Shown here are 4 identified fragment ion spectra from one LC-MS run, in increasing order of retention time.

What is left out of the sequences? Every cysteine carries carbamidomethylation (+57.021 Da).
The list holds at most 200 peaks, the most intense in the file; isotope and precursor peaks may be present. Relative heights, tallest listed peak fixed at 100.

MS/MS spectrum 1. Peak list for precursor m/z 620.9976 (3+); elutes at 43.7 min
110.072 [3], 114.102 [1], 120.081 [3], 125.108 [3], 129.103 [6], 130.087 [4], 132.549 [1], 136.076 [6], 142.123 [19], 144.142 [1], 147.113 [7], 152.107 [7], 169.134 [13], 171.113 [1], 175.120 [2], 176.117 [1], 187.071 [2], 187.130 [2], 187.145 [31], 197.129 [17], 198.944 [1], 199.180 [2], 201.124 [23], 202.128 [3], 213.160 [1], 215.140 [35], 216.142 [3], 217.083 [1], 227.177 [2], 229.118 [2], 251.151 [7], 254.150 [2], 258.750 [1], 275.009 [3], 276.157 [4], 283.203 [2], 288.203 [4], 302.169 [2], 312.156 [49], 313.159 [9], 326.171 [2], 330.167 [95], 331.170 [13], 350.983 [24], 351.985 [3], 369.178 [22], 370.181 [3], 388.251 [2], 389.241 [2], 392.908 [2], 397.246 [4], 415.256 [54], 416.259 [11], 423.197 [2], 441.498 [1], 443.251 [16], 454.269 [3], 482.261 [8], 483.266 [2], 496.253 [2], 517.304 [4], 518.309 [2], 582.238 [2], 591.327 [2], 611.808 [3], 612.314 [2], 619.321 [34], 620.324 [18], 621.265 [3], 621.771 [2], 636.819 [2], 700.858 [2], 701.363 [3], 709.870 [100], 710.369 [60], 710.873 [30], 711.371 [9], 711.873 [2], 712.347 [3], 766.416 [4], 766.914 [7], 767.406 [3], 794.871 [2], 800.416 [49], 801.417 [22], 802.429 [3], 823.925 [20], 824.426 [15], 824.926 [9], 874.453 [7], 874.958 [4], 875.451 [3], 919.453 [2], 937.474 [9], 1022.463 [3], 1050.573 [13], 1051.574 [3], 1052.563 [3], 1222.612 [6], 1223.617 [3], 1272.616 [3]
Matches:
  LTDIPVGDLHPGEQLEK | 99%
Precursor error: +4.3 ppm
Intensity explained: 85%
Protein's organism: Homo sapiens
What each peak is:
110.072  immonium H
129.103  y1-H2O
130.087  y1-NH3
147.113  y1
187.071  GE internal
187.145  a2
197.129  b2-H2O
201.124  DI-CO internal
202.128  DI-CO internal isotope
215.140  b2
216.142  b2 isotope
217.083  TD internal
229.118  DI internal
251.151  LH internal
254.150  PVG internal
276.157  y2
302.169  a3
312.156  b3-H2O
313.159  b3-H2O isotope
326.171  DIP internal
330.167  b3
331.170  b3 isotope
369.178  PVGD internal
370.181  PVGD internal isotope
389.241  y3
415.256  a4
416.259  a4 isotope
423.197  GDLH internal
443.251  b4
482.261  PVGDL internal
483.266  PVGDL internal isotope
517.304  y4
518.309  y4 isotope
611.808  y11++
612.314  y11++ isotope
619.321  PVGDLH internal
620.324  PVGDLH internal isotope
700.858  y13-H2O++
701.363  y13-NH3++
709.870  y13++
710.369  y13++ isotope
710.873  y13++ 2nd isotope
711.371  y13++ 3rd isotope
766.416  y14++
800.416  y7
801.417  y7 isotope
823.925  y15++
824.426  y15++ isotope
824.926  y15++ 2nd isotope
874.453  y16++
874.958  y16++ isotope
875.451  y16++ 2nd isotope
937.474  y8
1050.573  y9
1051.574  y9 isotope
1222.612  y11
1223.617  y11 isotope

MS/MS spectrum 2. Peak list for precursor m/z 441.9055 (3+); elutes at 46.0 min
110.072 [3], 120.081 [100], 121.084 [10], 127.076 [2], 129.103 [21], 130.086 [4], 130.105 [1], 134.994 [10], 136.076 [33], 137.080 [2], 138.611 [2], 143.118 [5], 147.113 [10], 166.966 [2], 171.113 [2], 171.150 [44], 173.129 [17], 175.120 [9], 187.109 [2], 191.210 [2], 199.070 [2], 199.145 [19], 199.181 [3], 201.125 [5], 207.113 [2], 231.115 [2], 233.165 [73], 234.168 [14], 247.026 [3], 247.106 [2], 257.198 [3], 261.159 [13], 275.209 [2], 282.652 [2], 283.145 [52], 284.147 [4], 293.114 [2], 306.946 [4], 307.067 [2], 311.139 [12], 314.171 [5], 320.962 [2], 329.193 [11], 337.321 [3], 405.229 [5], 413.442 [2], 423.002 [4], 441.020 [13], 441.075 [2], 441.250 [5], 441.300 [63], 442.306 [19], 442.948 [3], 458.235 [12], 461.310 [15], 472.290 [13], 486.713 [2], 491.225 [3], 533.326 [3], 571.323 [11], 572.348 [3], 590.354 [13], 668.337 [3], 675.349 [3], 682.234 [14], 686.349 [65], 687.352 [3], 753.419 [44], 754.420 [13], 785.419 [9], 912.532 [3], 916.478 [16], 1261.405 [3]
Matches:
  FLFYYESVKK | 99%
Precursor error: +2.7 ppm
Intensity explained: 52%
Protein's organism: Homo sapiens
What each peak is:
120.081  immonium F
121.084  immonium F isotope
129.103  y1-H2O
130.086  y1-NH3
130.105  y1-H2O isotope
136.076  immonium Y
137.080  immonium Y isotope
147.113  y1
187.109  SV internal
233.165  a2
234.168  a2 isotope
257.198  y2-H2O
261.159  b2
275.209  y2
283.145  FY-CO internal
284.147  FY-CO internal isotope
293.114  YE internal
311.139  FY internal
461.310  y4
572.348  y5-H2O
590.354  y5
753.419  y6
754.420  y6 isotope
916.478  y7

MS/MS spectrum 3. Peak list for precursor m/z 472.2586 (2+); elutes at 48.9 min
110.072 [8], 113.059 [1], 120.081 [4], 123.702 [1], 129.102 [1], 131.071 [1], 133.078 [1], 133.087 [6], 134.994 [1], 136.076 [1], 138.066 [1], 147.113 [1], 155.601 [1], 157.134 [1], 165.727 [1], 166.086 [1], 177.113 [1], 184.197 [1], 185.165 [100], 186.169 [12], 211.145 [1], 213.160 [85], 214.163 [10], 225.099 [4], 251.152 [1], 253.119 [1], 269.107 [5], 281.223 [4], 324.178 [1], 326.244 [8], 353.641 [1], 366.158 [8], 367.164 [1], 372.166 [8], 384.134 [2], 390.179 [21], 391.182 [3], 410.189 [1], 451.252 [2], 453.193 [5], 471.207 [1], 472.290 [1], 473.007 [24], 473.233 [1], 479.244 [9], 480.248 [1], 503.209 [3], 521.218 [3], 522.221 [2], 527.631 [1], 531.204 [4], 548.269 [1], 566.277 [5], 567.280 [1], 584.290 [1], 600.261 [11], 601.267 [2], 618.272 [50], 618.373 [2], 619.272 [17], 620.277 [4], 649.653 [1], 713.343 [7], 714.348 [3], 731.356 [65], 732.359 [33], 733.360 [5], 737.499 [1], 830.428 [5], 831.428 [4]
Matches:
  IVLPMHSF | 99%
Precursor error: +3.1 ppm
Intensity explained: 87%
Protein's organism: Homo sapiens
What each peak is:
110.072  immonium H
120.081  immonium F
166.086  y1
185.165  a2
186.169  a2 isotope
211.145  LP internal
213.160  b2
214.163  b2 isotope
225.099  HS internal
253.119  y2
269.107  MH internal
326.244  b3
366.158  PMH internal
367.164  PMH internal isotope
372.166  y3-H2O
390.179  y3
391.182  y3 isotope
453.193  PMHS internal
479.244  LPMH internal
480.248  LPMH internal isotope
503.209  y4-H2O
521.218  y4
522.221  y4 isotope
600.261  y5-H2O
601.267  y5-H2O isotope
618.272  y5
619.272  y5 isotope
620.277  y5 2nd isotope
713.343  y6-H2O
714.348  y6-H2O isotope
731.356  y6
732.359  y6 isotope
733.360  y6 2nd isotope
830.428  y7
831.428  y7 isotope

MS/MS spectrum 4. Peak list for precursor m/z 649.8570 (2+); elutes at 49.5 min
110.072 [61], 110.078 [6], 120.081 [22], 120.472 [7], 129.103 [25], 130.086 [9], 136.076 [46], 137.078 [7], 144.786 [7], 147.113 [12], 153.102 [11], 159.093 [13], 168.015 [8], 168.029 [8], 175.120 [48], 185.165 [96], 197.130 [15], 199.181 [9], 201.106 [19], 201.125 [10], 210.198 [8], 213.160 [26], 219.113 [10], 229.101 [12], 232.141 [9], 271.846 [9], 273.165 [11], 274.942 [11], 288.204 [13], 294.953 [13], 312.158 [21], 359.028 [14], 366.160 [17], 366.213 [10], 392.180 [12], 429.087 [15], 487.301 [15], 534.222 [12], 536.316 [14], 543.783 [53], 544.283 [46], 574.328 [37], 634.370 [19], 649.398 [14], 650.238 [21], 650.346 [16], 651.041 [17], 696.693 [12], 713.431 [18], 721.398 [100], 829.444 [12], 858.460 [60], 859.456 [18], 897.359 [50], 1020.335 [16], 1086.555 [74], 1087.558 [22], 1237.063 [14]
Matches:
  VLPMHSFAQLR | 99%
Precursor error: +2.3 ppm
Intensity explained: 54%
Protein's organism: Homo sapiens
What each peak is:
110.072  immonium H
120.081  immonium F
175.120  y1
185.165  a2
201.106  PM-CO internal
213.160  b2
219.113  FA internal
229.101  PM internal
288.204  y2
366.160  PMH internal
487.301  y4
543.783  y9++
544.283  y9++ isotope
634.370  y5
721.398  y6
858.460  y7
1086.555  y9
1087.558  y9 isotope

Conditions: Source organism: Homo sapiens. MS/MS fragmentation: HCD.